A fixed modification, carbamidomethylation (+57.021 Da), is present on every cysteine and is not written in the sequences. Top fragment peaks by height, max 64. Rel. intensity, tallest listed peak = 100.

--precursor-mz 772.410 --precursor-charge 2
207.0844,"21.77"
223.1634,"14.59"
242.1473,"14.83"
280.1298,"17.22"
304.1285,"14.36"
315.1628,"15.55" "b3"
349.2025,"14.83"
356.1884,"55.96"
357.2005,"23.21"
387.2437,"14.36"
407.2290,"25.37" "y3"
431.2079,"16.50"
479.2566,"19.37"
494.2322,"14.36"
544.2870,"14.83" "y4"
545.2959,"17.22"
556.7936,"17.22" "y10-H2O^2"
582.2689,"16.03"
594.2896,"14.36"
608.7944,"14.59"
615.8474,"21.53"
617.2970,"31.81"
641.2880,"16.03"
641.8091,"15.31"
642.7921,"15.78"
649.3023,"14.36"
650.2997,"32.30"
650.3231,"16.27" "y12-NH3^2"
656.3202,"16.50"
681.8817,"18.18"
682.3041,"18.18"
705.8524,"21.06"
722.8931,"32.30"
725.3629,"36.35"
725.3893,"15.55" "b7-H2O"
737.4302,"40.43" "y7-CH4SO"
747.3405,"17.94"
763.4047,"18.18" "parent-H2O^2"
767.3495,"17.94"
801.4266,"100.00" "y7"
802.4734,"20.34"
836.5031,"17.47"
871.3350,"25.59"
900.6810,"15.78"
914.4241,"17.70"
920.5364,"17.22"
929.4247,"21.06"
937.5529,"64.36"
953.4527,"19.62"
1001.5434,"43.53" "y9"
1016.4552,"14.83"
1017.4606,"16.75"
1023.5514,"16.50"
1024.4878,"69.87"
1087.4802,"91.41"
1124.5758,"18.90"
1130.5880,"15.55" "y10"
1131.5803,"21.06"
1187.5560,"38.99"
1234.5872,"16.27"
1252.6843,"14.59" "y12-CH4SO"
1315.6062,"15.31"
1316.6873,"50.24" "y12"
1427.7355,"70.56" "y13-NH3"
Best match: VQSVETVGSLHIM[Oxidation]K, probability 0.99
Elemental formula: C66H114N18O22S
Theoretical neutral mass: 1542.8076 Da
Explained intensity: 28%
Backbone bonds with an ion: 7 of 13
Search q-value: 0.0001
Protein match: Fibrinogen alpha chain (A0A8K9UN39)
Precursor neutral mass: 1542.805 Da

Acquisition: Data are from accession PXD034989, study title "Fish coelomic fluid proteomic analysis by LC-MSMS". The peptides come from proteins digested with trypsin. Recorded on timsTOF Pro.